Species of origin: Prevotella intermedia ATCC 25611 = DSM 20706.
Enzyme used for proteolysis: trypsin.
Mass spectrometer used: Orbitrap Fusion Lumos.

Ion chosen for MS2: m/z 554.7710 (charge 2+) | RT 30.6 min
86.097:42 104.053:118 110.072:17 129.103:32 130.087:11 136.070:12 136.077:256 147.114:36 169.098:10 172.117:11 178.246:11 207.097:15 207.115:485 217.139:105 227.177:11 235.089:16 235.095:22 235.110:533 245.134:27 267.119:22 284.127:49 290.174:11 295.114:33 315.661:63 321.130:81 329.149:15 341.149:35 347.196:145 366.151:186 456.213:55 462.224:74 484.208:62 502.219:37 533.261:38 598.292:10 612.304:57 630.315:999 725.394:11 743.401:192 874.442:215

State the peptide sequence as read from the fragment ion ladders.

Charge 2+ and m/z 554.7710 put the neutral mass of the precursor at 1107.527 Da.

In the y series, reading runs from the C-terminus and begins at water plus a proton (19.018):
y1 147.114: +128.096 = K
y2 290.174: +143.060 = E(+14.02)
y3 347.196: +57.022 = G
y4 462.224: +115.028 = D
y5 533.261: +71.037 = A
y6 630.315: +97.054 = P
y7 743.401: +113.086 = L/I
y8 874.442: +131.041 = M
From the final y ion to the full peptide (MH+): 234.09 = a gap consistent with A + Y, or F + S, or H + P

b series, N-terminal end first, starting from the mass of a proton (1.007):
b2 235.110: +234.103 = a gap consistent with A + Y, or F + S, or H + P
b3 366.151: +131.041 = M

From these steps alone: [234.103 Da]MLPADGE(me)K. I and L are not distinguished.

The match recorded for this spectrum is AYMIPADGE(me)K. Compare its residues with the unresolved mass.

234.103 = AY (calculated 234.100)
Whole peptide: calculated 1107.527 Da, measured 1107.527.

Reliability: 90%
Fragment matches:
* 147.11 = y1
* 290.17 = y2
* 347.20 = y3
* 462.22 = y4
* 533.26 = y5
* 630.32 = y6
* 315.66 = y6++
* 743.40 = y7
* 874.44 = y8
* 235.11 = b2
* 366.15 = b3
* 129.10 = y1-H2O
* 130.09 = y1-NH3
* 612.30 = y6-H2O
* 725.39 = y7-H2O
* 207.12 = a2
* 169.10 = int. PA
* 217.14 = int. MI-CO
* 245.13 = int. MI
* 267.12 = int. YM-CO
* 284.13 = int. PAD
* 295.11 = int. YM
* 341.15 = int. PADG
* 484.21 = int. PADGE(me)
* 86.10 = imm(L/I)
* 104.05 = imm(M)
* 136.08 = imm(Y)